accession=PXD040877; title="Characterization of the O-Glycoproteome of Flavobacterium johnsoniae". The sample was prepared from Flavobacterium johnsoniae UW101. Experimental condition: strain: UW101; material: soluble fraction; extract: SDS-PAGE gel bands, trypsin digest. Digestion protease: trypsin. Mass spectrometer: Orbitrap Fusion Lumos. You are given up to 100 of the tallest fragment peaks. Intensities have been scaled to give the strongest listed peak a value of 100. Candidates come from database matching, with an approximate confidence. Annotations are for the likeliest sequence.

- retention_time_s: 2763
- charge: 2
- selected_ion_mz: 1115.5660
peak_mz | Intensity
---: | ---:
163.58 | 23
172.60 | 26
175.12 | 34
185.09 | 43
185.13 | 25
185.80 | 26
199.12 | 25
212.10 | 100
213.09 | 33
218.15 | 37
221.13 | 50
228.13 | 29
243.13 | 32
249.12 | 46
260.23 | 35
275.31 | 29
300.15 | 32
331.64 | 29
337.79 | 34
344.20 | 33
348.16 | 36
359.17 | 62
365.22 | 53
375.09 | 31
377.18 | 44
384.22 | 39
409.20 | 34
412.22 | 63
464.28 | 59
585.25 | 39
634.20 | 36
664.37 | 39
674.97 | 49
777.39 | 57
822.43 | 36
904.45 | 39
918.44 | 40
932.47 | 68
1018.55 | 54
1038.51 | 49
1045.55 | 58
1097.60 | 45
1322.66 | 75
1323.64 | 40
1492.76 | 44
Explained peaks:
218.15: y2 +AK
365.22: y3 +F
464.28: y4 +V
664.37: y6 +AE
822.43: y8 +AS
1038.51: y10 +TD
1322.66: y14
1492.76: y16 +GI
249.12: b2 +TF
377.18: b3 +Q
359.17: b3-18
777.39: b7-18
221.13: a2
228.13: internal-GIG
300.15: internal-AEV
Top candidate: TFQTFLGIGGAVTDASAEVFAK
Assignment confidence: 90%
Precursor mass error: -6.4 ppm | Share of listed intensity explained: 37% | From protein: Candidate beta-glycosidase Glycoside hydrolase family 30 (Fjoh_1563, A5FJM1) | Residues: 78-99 | Organism: Flavobacterium johnsoniae | Observed mass: 2229.117 Da | Order not fixed by the main ion series: T1-F2, T4-L6, G7-I8, G9-V12, T13-D14, A15-S16, A17-E18, A21-K22